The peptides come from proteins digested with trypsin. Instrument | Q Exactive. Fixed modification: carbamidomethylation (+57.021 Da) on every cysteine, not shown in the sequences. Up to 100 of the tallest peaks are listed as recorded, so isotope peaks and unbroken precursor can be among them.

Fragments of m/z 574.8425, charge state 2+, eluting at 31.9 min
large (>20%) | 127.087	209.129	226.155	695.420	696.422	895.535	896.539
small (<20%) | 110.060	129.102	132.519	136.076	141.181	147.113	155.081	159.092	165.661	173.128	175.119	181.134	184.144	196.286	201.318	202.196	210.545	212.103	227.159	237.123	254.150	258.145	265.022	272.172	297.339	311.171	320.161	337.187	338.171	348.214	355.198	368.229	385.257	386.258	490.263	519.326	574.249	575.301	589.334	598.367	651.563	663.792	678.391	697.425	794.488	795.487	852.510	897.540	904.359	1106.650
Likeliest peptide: [Delta:H(2)C(2)]-QVTVPNVPIR
Estimated confidence: 85%
Calculated mass: 1147.6713 Da | Bonds covered: 7 of 9 | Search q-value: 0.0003 | Observed mass: 1147.670 Da
Peak identities:
- y1, 175.12
- y3, 385.26
- y5, 598.37
- y6, 695.42
- y6^2+, 348.21
- y7, 794.49
- y8, 895.54
- b1, 155.08
- b2, 254.15
- b3, 355.20
- y3-17, 368.23
- y6-17, 678.39
- b2-17, 237.12
- b3-18, 337.19
- b3-17, 338.17
- a1, 127.09
- a2, 226.16
- int PN, 212.10
- int VPN, 311.17
- a2 M+1, 227.16
- y3 M+1, 386.26
- y6 M+1, 696.42
- y6 M+2, 697.43
- y7 M+1, 795.49
- y8 M+1, 896.54
- y8 M+2, 897.54